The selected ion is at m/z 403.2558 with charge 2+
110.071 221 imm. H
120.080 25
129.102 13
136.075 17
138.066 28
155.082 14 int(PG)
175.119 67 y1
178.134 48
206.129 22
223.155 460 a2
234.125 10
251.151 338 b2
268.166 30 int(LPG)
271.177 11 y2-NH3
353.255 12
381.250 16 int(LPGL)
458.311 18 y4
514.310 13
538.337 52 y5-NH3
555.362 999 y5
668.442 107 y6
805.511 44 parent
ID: HLPGLLR [secure, 98%]
Modified residues: none
Error: +0.0 ppm
Intensity explained: 93%
Bonds covered: 4 of 6
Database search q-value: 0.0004
Order not fixed by the main ion series: G4-L6

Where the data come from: The peptides result from digestion with trypsin.